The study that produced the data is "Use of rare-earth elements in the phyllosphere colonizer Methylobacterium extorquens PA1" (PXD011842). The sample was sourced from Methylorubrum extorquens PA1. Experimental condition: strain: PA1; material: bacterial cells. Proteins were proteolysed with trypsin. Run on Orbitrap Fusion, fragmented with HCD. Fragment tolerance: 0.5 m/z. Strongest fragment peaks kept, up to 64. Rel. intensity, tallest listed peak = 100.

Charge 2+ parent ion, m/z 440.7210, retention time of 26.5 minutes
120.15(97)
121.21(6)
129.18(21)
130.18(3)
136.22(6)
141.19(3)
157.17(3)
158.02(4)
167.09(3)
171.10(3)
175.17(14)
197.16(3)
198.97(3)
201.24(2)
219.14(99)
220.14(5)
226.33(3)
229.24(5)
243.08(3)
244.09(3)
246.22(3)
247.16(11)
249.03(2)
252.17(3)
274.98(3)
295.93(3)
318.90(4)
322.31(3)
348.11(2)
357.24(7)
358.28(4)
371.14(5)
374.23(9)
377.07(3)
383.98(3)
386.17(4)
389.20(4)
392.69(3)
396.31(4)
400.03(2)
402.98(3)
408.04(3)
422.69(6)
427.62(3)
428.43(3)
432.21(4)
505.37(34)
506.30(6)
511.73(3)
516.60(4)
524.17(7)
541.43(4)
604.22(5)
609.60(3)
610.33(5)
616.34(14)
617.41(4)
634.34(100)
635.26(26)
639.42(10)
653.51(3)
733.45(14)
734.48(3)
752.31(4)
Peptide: FVEMQAR
Match probability: 99%
Mods: none
Chemical formula: C38H61N11O11S
Share of listed intensity explained: 50%
Backbone bonds with an ion: 6 of 6
Taxon: Methylorubrum extorquens
Measured neutral mass: 879.427 Da
Order not fixed by the main ion series: none
Assignments: y1-18 = 157.17, y1 = 175.17, a2 = 219.14, y2 = 246.22, b2 = 247.16, y3-17 = 357.24, y3 = 374.23, y4 = 505.37, y4 isotope = 506.30, y5-18 = 616.34, y5 = 634.34, y6 = 733.45, y6 isotope = 734.48